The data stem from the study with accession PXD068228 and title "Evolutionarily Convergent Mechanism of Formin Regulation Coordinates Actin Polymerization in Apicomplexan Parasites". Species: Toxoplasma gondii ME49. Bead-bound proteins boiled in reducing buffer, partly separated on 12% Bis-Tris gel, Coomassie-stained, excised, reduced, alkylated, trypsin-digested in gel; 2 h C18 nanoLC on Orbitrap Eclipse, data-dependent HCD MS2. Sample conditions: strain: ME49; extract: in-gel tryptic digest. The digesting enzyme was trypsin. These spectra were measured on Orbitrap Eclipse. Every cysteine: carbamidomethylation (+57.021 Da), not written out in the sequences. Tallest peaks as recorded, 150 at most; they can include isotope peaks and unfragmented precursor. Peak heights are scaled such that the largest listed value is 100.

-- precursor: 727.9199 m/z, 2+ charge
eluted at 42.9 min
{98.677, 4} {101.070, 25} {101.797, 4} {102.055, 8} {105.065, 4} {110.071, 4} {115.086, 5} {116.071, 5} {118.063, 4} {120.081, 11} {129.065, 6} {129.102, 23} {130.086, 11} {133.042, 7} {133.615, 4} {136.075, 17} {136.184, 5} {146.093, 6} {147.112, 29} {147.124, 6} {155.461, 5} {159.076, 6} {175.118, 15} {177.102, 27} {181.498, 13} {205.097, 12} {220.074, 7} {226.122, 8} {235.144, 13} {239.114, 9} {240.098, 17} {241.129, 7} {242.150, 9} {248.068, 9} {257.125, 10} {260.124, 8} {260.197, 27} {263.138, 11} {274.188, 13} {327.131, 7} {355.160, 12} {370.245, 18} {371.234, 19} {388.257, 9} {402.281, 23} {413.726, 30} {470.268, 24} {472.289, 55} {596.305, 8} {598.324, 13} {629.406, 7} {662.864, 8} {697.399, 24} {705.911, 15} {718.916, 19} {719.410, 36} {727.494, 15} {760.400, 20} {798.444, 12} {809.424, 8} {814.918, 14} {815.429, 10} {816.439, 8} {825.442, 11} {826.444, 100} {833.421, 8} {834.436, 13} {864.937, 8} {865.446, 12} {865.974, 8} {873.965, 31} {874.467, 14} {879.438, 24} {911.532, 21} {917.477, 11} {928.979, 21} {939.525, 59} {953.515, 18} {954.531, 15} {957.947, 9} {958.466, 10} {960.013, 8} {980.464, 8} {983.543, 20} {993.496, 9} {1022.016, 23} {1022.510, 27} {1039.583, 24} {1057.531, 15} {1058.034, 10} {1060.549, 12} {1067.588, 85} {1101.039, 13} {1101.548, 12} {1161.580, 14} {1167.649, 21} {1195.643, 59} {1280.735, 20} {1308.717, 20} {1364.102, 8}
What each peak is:
- 147.112: y1 +K
- 260.197: y2 +L
- 388.257: y3 +Q
- 629.406: y5 +LQ
- 983.543: y8 +PQE
- 371.234: b3 +RTL
- 472.289: b4 +T
- 697.399: b6 +PQ
- 826.444: b7 +E
- 413.726: b7²⁺
- 939.525: b8 +L
- 470.268: b8²⁺
- 1067.588: b9 +Q
- 1195.643: b10 +Q
- 598.324: b10²⁺
- 1308.717: b11 +L
- 129.102: y1-H2O
- 130.086: y1-NH3
- 370.245: y3-H2O
- 1280.735: y11-H2O
- 241.129: b2-NH3
- 809.424: b7-NH3
- 798.444: a7
- 911.532: a8
- 1039.583: a9
- 1167.649: a10
- 718.916: prec-H2O²⁺
- 719.410: prec-NH3²⁺
- 242.150: internal LQ
- 257.125: internal QQ
- 355.160: internal PQE
- 596.305: internal PQELQ
- 101.070: Q immonium
- 102.055: E immonium
Peptide matches: {"RTLTPQELQQLK": "confident"}
Theoretical neutral mass: 1453.8253 Da
Backbone bonds with an ion: 8 of 11
Protein match: Rhoptry neck protein RON8 (RON8, S8F1T4)
Stretches of unproven order: R1-L3, P5-Q6